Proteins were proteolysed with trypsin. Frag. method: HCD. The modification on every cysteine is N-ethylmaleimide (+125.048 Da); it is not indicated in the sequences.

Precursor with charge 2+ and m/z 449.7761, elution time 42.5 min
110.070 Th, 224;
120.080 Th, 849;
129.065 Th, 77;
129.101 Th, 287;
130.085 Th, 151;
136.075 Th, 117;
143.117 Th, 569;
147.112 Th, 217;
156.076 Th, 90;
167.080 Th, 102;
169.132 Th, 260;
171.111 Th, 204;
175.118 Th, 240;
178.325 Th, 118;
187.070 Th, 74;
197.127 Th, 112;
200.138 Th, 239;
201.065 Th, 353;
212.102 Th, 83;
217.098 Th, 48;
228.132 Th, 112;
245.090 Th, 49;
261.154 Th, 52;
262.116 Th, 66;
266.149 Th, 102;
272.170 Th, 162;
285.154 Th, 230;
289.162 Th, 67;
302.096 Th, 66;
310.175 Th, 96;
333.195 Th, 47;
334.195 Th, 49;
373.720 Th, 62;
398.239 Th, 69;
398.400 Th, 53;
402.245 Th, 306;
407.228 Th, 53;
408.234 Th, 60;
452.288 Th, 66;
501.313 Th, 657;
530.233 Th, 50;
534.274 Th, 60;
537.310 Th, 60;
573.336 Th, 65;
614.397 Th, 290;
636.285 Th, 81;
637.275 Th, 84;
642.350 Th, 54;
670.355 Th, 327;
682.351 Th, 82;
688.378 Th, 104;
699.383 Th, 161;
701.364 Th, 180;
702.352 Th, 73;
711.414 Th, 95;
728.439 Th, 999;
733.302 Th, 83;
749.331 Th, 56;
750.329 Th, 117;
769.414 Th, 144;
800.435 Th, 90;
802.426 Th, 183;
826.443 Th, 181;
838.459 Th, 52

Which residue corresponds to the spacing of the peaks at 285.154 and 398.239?
A residue mass of 113.084, that of leucine or isoleucine (L/I), matches the observed gap of 113.085.

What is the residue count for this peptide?
8 amino acid residues.

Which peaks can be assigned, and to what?
143.117 -> a2+; 171.111 -> b2+; 175.118 -> y1+; 285.154 -> b3+; 289.162 -> y2+; 398.239 -> b4+; 402.245 -> y3+; 501.313 -> y4+; 614.397 -> y5+; 711.414 -> y6-NH3+; 728.439 -> y6+

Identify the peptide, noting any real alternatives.
#1 AVNIVLNR | secure

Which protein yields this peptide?
Putative ribonuclease III (FGENESH: predicted gene_8.154, A0A0K3CHL5, Rhodotorula toruloides), residues 267 to 274.

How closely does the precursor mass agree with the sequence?
The error is -2.2 ppm relative to the theoretical m/z of 449.7771.